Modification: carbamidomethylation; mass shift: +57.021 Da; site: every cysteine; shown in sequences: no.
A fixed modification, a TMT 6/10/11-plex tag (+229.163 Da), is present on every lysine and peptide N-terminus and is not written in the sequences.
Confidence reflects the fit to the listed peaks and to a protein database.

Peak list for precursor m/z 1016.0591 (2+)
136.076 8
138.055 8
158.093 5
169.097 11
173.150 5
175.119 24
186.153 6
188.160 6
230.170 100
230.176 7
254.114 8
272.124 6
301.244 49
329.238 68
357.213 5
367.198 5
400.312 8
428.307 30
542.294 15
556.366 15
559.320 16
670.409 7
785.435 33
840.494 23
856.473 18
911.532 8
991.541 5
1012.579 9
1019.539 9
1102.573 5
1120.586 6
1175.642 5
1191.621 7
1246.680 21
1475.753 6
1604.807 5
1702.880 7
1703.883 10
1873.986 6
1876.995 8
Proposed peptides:
1. VVQNDAYTAPALPSSIR - firm, 99%
Mods: only the fixed ones
Bonds covered: 11 of 16
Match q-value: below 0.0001
From protein: Polymerase delta-interacting protein 3 (POLDIP3, Q9BY77)
Organism: Homo sapiens
Observed mass: 2030.104 Da
Interpreted peaks:
136.076,imm(Y)
158.093,y1-NH3
169.097,AP internal
175.119,y1
230.170,tag ion
254.114,PSS-H2O internal
272.124,PSS internal
301.244,a1
329.238,b1
400.312,a2
428.307,b2
542.294,y5-NH3
556.366,b3
559.320,y5
670.409,b4
785.435,b5
840.494,y8
856.473,b6
911.532,y9
991.541,a7
1012.579,y10
1019.539,b7
1102.573,b8-H2O
1120.586,b8
1175.642,y11
1191.621,b9
1246.680,y12
1475.753,y14
1702.880,y16
1703.883,y16 isotope

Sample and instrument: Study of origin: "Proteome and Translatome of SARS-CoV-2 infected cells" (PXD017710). This sample is of Homo sapiens origin. Conditions of this sample: run type: fraction series; material: cells; fraction: 4. The digesting enzyme was trypsin. Tandem mass spectra were obtained on Q Exactive HF by means of HCD fragmentation.